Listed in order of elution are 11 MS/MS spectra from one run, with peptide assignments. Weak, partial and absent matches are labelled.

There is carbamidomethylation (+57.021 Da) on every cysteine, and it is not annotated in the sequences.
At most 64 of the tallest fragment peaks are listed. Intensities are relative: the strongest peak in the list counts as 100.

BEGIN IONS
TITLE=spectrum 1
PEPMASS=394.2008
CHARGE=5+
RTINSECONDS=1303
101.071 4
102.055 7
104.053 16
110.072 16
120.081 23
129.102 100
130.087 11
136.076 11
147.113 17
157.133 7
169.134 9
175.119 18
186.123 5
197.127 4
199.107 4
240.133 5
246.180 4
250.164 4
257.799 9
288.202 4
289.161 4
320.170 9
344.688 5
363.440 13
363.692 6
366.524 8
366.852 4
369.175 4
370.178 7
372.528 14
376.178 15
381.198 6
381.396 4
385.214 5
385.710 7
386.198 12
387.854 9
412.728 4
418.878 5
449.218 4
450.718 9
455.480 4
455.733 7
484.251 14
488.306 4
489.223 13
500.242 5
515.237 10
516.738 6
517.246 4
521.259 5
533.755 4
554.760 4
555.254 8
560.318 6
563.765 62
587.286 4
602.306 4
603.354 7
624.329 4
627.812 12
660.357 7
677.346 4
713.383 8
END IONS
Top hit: no peptide assigned

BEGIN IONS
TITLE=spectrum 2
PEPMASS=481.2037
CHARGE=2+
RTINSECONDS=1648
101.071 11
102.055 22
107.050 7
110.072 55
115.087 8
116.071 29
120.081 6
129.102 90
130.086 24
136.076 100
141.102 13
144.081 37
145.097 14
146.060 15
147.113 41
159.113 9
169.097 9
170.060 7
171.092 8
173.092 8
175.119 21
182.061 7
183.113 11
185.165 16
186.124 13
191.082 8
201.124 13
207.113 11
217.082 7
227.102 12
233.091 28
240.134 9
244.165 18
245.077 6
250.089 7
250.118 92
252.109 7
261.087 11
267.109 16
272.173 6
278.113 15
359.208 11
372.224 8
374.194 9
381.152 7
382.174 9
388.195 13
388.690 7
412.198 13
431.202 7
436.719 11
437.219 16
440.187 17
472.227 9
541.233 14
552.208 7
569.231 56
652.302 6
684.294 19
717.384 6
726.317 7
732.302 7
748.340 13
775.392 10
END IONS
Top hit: unknown

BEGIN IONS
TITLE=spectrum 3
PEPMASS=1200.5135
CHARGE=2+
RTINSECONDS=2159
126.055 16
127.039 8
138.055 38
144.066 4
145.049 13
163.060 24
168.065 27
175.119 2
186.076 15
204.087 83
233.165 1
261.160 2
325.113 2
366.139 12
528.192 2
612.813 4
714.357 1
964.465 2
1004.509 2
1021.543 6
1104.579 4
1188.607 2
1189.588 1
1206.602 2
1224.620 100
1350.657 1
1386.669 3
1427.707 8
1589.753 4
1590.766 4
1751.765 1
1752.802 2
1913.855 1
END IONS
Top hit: none found

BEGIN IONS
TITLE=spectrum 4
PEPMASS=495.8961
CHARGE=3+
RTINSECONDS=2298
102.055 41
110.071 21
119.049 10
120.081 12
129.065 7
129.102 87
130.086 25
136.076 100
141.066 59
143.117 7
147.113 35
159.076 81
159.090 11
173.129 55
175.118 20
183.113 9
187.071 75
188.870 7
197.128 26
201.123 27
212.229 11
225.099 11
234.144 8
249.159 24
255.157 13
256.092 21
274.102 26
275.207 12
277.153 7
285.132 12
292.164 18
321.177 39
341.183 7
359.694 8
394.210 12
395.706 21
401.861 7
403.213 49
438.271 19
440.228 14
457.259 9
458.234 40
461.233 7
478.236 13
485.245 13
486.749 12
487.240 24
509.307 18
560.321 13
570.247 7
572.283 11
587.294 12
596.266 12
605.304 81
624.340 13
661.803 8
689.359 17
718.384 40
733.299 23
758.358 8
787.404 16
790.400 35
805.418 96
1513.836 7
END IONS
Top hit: not identified
Several fragments fit a peptide of similar m/z: GESLFHSSK (2+, m/z 496.25): 147.113 y1, 187.071 b2, 234.144 y2, 274.102 b3, 321.177 y3, 458.234 y4, 605.304 y5, 718.384 y6, 805.418 y7

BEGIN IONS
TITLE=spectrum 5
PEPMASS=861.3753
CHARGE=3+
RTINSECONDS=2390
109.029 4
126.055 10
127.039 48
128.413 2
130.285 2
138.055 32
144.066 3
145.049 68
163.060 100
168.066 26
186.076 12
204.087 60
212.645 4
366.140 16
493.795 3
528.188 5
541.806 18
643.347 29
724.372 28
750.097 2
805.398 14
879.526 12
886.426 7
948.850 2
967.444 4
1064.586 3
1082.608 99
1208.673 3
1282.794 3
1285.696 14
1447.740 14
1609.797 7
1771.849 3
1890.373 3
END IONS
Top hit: no peptide assigned

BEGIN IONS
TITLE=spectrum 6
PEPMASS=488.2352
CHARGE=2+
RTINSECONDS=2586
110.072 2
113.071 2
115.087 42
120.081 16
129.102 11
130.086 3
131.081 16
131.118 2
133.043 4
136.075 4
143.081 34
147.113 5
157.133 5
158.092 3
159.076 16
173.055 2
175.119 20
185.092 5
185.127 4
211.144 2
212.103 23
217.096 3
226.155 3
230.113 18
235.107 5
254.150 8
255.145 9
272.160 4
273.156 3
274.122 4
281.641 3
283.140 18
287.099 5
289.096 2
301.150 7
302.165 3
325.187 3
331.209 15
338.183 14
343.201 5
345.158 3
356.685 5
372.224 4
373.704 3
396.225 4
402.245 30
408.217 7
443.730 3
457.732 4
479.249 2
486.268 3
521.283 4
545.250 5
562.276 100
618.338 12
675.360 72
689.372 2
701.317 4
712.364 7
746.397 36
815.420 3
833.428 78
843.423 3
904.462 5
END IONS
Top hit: no confident match

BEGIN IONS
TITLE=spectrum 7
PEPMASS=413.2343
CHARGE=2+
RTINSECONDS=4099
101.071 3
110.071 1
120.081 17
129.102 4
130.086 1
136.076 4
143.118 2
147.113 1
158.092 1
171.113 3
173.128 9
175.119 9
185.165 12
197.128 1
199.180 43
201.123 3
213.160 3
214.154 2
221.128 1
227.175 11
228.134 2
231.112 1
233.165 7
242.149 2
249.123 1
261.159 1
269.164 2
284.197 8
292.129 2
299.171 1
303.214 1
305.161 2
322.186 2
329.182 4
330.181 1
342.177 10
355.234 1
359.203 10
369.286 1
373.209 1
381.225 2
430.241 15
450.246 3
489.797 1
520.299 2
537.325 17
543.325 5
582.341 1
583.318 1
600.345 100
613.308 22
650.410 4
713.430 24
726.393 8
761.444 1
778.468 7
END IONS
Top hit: unidentified
Several fragments fit a peptide of similar m/z: ILGLAPSR (2+, m/z 413.76): 175.119 y1, 227.175 b2, 284.197 b3, 359.203 y3, 430.241 y4, 543.325 y5, 600.345 y6, 713.430 y7

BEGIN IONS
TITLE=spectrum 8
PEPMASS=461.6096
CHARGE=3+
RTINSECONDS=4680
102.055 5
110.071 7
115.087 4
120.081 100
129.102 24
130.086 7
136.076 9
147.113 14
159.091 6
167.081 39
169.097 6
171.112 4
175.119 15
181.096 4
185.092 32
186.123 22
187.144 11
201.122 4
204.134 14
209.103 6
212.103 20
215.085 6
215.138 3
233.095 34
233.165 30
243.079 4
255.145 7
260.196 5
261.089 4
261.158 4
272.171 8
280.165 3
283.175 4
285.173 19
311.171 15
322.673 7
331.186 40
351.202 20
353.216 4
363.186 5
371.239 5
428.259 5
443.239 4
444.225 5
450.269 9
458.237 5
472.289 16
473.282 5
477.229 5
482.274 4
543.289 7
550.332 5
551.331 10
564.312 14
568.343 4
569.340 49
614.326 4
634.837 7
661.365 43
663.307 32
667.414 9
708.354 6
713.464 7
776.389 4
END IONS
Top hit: unassigned

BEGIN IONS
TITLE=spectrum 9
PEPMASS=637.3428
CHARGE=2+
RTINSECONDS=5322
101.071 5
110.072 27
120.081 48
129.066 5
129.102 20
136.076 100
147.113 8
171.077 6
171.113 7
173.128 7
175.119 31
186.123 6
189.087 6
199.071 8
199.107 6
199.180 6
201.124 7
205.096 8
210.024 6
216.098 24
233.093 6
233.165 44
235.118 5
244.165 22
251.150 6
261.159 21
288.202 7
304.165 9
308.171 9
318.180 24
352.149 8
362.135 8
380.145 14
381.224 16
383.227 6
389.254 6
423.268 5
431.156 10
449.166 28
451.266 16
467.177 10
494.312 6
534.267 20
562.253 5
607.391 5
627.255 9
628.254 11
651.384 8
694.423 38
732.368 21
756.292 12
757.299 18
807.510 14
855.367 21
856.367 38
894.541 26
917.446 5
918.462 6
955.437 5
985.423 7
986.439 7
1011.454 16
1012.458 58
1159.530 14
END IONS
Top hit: no confident match

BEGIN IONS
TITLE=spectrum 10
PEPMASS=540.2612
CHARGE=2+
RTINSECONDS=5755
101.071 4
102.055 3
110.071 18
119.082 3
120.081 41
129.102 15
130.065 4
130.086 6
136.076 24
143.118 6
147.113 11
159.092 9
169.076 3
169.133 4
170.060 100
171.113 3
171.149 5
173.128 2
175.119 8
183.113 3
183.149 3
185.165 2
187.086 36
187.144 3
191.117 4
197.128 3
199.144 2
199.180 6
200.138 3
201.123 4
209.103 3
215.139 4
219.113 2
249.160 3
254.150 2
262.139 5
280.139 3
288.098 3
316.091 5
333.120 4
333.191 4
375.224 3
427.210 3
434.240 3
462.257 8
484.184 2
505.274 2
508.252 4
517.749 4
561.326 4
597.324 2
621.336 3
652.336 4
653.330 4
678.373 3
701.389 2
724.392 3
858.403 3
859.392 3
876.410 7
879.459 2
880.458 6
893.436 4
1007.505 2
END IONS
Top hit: no confident match

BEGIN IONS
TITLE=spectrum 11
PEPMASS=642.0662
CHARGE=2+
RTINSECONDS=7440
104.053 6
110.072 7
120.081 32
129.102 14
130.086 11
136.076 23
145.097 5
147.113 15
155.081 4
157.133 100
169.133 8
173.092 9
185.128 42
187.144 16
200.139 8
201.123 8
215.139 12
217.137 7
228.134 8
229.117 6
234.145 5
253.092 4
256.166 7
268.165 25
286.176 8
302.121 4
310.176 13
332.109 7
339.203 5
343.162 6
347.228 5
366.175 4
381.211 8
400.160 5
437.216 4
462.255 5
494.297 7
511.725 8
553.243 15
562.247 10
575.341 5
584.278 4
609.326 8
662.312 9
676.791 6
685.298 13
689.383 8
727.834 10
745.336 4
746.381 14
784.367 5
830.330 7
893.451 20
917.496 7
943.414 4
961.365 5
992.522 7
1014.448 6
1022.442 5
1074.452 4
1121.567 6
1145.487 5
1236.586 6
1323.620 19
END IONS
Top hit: unassigned
Several fragments fit a peptide of similar m/z: AIATLMSDEVFHDIAYK (3+, m/z 641.99): 147.113 y1, 185.128 b2, 256.166 b3, 310.176 y2, 381.211 y3, 494.297 y4, 609.326 y5, 746.381 y6, 893.451 y7, 992.522 y8, 1121.567 y9, 1236.586 y10, 1323.620 y11

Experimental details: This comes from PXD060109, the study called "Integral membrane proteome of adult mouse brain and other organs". The sample was obtained from Mus musculus. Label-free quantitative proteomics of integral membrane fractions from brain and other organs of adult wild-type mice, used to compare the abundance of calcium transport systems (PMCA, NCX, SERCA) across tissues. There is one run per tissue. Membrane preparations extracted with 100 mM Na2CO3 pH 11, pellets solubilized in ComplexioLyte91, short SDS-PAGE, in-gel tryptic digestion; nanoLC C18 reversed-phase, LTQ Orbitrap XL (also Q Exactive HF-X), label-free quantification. Protein cleavage by trypsin.